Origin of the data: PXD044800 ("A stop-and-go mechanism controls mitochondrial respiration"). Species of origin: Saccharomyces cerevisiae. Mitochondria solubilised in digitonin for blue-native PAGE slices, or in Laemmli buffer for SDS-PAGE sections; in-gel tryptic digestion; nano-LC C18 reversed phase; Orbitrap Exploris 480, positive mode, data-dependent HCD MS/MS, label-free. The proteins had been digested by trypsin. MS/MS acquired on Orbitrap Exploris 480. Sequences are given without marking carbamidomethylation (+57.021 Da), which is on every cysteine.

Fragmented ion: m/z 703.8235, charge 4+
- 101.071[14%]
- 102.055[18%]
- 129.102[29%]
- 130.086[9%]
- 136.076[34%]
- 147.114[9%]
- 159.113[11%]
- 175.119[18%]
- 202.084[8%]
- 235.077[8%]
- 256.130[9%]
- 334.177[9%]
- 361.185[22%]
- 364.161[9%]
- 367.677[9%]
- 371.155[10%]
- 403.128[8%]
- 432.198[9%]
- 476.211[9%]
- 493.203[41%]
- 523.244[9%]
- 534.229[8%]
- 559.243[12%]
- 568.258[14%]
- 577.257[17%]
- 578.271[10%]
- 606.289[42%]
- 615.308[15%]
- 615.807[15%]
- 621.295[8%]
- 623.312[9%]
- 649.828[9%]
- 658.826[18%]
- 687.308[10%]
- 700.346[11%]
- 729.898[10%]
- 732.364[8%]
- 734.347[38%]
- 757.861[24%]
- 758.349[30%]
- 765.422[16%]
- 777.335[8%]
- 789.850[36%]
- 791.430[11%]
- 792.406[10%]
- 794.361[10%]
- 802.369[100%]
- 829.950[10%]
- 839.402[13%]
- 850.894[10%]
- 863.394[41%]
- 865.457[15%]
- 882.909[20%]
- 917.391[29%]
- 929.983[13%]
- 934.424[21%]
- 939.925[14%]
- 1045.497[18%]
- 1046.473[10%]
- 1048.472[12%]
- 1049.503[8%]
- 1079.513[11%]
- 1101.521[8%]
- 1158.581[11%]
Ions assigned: [(101.071, "imm(Q)"), (102.055, "a1+"), (175.119, "y1+"), (202.084, "internal-NS"), (235.077, "internal-M(ox)S"), (361.185, "y3+"), (364.161, "b3+"), (367.677, "b6++"), (432.198, "b7++"), (476.211, "y4+"), (493.203, "b4+"), (523.244, "y9++"), (559.243, "y5-H2O+"), (568.258, "b10++"), (577.257, "y5+"), (606.289, "b5+"), (615.308, "y11++"), (615.807, "y11++ 13C"), (649.828, "y12-H2O++"), (658.826, "y12++"), (687.308, "y6-H2O+"), (734.347, "b6+"), (757.861, "y14-CH4SO++"), (789.850, "y14++"), (802.369, "y7+"), (839.402, "y15++"), (863.394, "b7+"), (882.909, "y16++"), (917.391, "y8+"), (934.424, "b8+"), (939.925, "y17++"), (1045.497, "y9+"), (1048.472, "b9+"), (1158.581, "y10+")]
Best hit: (fo)-TPHEIQEANSVDM(ox)SALKDPQTDADR
Confidence in the match: 0.85
Other contenders: another sequence or form 0.15
Precursor mass error: +1.1 ppm; Explained intensity: 66%; Bonds covered: 19 of 24; Measured neutral mass: 2811.265 Da; Residues the ladder does not order: T1-H3, D12-M13, P19-Q20, A23-D24